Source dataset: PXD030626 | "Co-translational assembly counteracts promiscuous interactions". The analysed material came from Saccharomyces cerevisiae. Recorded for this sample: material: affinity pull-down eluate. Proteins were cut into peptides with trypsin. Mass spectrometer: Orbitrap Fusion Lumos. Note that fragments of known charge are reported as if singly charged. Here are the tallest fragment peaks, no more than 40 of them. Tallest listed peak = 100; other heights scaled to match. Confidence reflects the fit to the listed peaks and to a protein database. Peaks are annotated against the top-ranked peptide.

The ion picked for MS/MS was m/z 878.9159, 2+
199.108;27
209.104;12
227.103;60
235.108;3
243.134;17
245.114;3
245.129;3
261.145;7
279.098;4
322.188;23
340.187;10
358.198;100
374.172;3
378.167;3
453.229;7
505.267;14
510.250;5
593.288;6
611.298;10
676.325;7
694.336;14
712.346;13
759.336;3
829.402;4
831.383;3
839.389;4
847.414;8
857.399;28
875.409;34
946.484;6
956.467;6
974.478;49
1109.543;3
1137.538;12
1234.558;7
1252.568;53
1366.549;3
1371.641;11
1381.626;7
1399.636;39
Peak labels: 358.198 (y3), 227.103 (int. PE), 1252.568 (b11), 974.478 (b9), 1399.636 (b12), 875.409 (b8), 857.399 (b8-18), 199.108 (int. PE-28), 322.188 (b3), 243.134 (y2-18), 505.267 (y4), 694.336 (b7-18), 712.346 (b7), 209.104 (b2), 1137.538 (b10), 1371.641 (a12), 340.187 (y3-18), 611.298 (b6), 847.414 (a8), 1234.558 (b11-18), 261.145 (y2), 453.229 (b4), 1381.626 (b12-18), 956.467 (b9-18), 946.484 (a9), 593.288 (b6-18), 510.250 (b5), 279.098 (int. YD), 245.129 (int. FP), 374.172 (int. FPE), 378.167 (int. VYD), 1109.543 (a10)
Top candidate: AHLMGTTYVYDFPEL (near certain, 99%)
Mods: none; Monoisotopic mass: 1755.8178 Da; Intensity explained: 95%; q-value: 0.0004; From protein: Acetyl-CoA carboxylase (ACC1, Q00955); Specificity: one end was not made by the enzyme; Residues the ladder does not order: A1-H2, E14-L15